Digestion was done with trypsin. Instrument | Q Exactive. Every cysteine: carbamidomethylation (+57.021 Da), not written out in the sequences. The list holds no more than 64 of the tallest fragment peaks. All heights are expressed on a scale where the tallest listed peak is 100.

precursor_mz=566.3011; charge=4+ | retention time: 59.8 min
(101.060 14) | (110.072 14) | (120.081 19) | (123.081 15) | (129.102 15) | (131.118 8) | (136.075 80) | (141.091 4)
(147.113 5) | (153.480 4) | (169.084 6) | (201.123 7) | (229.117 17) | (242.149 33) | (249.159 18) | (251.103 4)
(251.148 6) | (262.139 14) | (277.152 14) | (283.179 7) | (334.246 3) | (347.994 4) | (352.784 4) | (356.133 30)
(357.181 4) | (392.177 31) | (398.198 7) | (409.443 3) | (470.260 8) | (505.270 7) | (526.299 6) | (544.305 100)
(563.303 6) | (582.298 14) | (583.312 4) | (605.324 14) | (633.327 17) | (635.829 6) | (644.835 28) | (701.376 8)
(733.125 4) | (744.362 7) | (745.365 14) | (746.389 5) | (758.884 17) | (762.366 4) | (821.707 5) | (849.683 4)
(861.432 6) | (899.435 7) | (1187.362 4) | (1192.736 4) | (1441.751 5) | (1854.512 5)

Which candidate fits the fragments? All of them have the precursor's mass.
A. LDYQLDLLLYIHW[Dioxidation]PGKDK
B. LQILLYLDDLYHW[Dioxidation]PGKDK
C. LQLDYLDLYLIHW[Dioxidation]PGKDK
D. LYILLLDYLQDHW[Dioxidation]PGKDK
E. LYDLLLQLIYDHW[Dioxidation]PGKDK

Choice C (LQLDYLDLYLIHW[Dioxidation]PGKDK).

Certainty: 0.90
Assignments: y5 at 544.305, Y immonium at 136.075, b2 at 242.149, int LDY at 392.177, int HW[Dioxidation] at 356.133, y10²⁺ at 644.835, int YL-CO at 249.159, int LD at 229.117, b5 at 633.327, y12²⁺ at 758.884, y1-H2O at 129.102, int YL at 277.152, y2 at 262.139, a5 at 605.324, H immonium at 110.072, int LIHW[Dioxidation] at 582.298, b4 at 470.260, y11²⁺ at 701.376, y7 at 899.435, int LD-CO at 201.123, y6-H2O at 744.362, b7 at 861.432, y5-H2O at 526.299, int IH at 251.148, y10-H2O²⁺ at 635.829, y9²⁺ at 563.303, y1 at 147.113, y6 at 762.366